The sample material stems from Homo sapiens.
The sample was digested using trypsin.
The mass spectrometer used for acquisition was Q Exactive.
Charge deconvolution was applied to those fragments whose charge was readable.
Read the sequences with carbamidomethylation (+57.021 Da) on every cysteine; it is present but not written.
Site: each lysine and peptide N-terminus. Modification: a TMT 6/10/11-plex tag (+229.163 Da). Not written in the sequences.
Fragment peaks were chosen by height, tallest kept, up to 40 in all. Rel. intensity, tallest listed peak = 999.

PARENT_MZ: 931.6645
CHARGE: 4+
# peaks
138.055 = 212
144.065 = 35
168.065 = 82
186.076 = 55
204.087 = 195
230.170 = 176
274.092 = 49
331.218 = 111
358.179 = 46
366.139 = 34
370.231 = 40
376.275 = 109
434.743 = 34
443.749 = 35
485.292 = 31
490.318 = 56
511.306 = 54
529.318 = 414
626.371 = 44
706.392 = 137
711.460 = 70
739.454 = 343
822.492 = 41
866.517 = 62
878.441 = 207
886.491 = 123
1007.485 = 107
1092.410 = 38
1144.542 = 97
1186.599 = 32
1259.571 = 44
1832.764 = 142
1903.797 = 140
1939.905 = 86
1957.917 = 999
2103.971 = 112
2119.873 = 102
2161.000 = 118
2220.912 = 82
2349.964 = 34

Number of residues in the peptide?
Residues: 30.

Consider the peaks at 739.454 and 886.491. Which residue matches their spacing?
The residue matching the gap of 147.037 is methionine (M) with oxidation, residue mass 147.035.

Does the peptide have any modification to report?
Yes (oxidation on M6).

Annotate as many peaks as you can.
* 529.318 = b3
* 739.454 = b5
* 878.441 = y6
* 230.170 = intact tag
* 1832.764 = y14
* 1903.797 = y15
* 706.392 = y4
* 886.491 = b6
* 331.218 = b1
* 376.275 = y1
* 1007.485 = y7
* 2119.873 = y17
* 1144.542 = y8
* 2220.912 = y18
* 711.460 = a5
* 490.318 = y2
* 511.306 = b3-H2O
* 358.179 = int(PLM(ox))
* 626.371 = b4
* 1259.571 = y9
* 822.492 = b6-CH4SO
* 2349.964 = y19
* 1186.599 = b9

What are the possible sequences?
TPTPLM(ox)ANDSTETSEAGEEEEDHEGDSENK
Match probability: 99%

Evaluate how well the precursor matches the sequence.
The error is +0.6 ppm, given a calculated m/z of 931.6639.

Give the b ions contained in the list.
b1, b3, b4, b5, b6 and b9.